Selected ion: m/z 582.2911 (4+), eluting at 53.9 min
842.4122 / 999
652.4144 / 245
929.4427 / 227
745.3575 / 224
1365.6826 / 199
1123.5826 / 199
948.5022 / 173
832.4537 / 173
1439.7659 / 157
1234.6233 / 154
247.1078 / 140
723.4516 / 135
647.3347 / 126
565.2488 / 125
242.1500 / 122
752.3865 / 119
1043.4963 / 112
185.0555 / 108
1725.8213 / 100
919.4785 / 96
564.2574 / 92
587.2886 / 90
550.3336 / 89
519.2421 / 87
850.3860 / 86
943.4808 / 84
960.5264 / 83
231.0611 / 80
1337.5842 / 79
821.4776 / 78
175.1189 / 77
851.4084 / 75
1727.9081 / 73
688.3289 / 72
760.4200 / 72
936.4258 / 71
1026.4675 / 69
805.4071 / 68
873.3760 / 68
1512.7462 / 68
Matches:
1. IQGIYEDHTVQISPGTSSHTR (confidence 0.90)
Molecular formula: C99H156N30O35; Error: +0.2 ppm; Intensity explained: 32%; Bond coverage: 6 of 20; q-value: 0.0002; Precursor neutral mass: 2325.135 Da; Stretches of unproven order: I1-Q2, G3-I12, G15-T16, S17-T20
Matched peaks:
842.4122 → y8
929.4427 → y9
745.3575 → y7
242.1500 → b2
587.2886 → y5
175.1189 → y1

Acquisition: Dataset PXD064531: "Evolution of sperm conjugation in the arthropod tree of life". The sample: organism: Cuerna striata; material: spermatostyles (pooled from several males); extract: SDS-PAGE gel slice, in-gel tryptic digest; fraction: gel slice 3. The sample was digested using trypsin. Instrument used: Orbitrap Fusion Lumos.